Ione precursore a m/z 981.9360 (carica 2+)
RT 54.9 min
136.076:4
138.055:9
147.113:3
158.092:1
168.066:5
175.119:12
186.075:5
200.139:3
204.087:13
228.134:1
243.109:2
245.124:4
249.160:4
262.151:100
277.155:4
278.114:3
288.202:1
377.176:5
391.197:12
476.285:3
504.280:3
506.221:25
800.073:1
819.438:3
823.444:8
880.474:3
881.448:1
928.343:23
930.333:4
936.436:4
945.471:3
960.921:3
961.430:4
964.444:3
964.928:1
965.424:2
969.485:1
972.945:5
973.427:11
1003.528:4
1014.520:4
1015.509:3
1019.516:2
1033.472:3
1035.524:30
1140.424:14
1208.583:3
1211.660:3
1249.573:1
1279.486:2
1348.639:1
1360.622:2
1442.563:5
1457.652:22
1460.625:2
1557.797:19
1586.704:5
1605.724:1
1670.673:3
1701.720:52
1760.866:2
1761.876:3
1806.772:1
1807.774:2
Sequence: IYNIYRPDC[+57.0215]FDEDSR
Est. probability: 99%
Alternative assignments: none
Bonds covered: 9 of 14; Residues the ladder does not order: I1-Y2, Y5-R6, P7-D8, C9-D11
Peak identities: 175.119 (y1 +R) | 262.151 (y2 +S) | 377.176 (y3 +D) | 506.221 (y4 +E) | 928.343 (y7 +C[+57.0215]FD) | 1140.424 (y9 +PD) | 277.155 (b2 +IY) | 391.197 (b3 +N) | 504.280 (b4 +I) | 823.444 (b6 +YR) | 1035.524 (b8 +PD) | 1457.652 (b11 +C[+57.0215]FD) | 1586.704 (b12 +E) | 1701.720 (b13 +D) | 158.092 (y1-NH3) | 245.124 (y2-NH3) | 1442.563 (y11-NH3) | 249.160 (a2) | 476.285 (a4) | 973.427 (prec-NH3++) | 200.139 (NI-CO internal) | 228.134 (NI internal) | 278.114 (YN internal) | 136.076 (imm Y)

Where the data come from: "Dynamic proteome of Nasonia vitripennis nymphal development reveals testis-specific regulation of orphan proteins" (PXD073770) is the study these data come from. Sampled organism(s): Nasonia vitripennis. The digestion used trypsin. Measured on Q Exactive HF.